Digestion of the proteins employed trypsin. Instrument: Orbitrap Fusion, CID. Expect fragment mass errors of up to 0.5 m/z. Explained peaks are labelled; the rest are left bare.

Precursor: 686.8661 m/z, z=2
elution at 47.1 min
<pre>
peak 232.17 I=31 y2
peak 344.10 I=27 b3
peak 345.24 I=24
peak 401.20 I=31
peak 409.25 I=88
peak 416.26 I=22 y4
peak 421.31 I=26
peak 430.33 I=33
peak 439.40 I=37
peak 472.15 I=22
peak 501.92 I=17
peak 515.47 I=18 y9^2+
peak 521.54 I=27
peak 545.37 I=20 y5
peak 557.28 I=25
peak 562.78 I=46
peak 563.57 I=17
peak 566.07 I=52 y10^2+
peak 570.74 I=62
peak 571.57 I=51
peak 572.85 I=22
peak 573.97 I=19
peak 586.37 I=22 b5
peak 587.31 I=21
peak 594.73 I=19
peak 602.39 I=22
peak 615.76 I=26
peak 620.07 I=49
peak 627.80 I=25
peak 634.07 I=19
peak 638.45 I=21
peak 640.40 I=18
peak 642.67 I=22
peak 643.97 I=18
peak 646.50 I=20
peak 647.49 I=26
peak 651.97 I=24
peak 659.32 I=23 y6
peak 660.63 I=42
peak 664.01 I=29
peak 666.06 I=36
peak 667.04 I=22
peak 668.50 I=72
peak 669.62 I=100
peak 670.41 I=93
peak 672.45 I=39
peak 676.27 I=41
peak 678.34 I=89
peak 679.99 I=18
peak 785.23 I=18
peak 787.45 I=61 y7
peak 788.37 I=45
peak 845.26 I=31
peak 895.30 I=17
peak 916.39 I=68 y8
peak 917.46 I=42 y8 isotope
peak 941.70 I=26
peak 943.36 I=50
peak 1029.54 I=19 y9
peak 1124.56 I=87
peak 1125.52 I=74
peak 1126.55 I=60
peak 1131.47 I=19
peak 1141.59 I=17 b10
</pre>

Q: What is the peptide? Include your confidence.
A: EITLEQNEALGR
Confidence: 99%

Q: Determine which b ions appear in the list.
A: b3, b5 and b10.

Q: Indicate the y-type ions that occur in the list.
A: y2, y4, y5, y6, y7, y8, y9 and y10.

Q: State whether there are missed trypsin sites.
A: No missed sites.

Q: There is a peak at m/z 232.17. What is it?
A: The peak at m/z 232.17 belongs to y2, i.e. the last 2 residues (GR), charge 1+.